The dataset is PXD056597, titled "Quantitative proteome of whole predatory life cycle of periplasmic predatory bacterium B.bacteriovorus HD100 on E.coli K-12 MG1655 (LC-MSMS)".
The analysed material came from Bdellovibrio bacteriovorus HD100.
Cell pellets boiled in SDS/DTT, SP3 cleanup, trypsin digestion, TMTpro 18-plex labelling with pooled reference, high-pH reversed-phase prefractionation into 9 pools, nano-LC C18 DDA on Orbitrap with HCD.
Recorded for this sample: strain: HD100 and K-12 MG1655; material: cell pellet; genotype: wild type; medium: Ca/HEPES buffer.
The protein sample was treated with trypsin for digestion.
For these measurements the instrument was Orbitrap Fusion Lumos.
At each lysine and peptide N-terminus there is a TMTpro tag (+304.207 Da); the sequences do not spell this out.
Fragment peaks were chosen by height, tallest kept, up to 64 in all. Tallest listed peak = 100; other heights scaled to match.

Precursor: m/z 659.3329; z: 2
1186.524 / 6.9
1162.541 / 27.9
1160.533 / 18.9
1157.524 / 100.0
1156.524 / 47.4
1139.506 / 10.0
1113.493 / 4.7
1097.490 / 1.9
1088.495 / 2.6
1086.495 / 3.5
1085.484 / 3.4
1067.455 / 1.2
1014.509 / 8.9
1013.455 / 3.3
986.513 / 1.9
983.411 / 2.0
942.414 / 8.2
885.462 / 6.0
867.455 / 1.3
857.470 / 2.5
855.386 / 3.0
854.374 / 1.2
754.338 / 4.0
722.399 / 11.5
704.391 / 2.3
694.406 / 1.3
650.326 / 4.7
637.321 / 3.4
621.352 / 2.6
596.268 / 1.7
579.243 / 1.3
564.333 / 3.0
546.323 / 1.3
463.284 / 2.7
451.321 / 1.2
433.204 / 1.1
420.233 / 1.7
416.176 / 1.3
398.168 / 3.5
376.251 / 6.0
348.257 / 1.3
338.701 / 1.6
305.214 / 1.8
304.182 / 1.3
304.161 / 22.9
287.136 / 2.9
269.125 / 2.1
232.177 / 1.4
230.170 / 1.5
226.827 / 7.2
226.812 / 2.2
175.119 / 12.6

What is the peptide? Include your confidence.
ASTGTYEER
Chance of being right: 0.99

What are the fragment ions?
{"y(1)+": 175.119, "y(2)+": 304.161, "y(3)+": 433.204, "y(4)+": 596.268, "y(6)+": 754.338, "y(7)+": 855.386, "y(8)+": 942.414, "b(1)+": 376.251, "b(2)+": 463.284, "b(3)+": 564.333, "b(4)+": 621.352, "b(5)+": 722.399, "b(6)+": 885.462, "b(7)+": 1014.509, "y(2)-NH3+": 287.136, "y(3)-NH3+": 416.176, "y(4)-NH3+": 579.243, "b(3)-H2O+": 546.323, "b(5)-H2O+": 704.391, "b(6)-H2O+": 867.455, "a(1)+": 348.257, "a(5)+": 694.406, "a(6)+": 857.470, "a(7)+": 986.513, "parent-H2O++": 650.326, "whole tag": 305.214}

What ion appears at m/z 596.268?
m/z 596.268, ion y(4)+, the last 4 residues (YEER), charge 1+.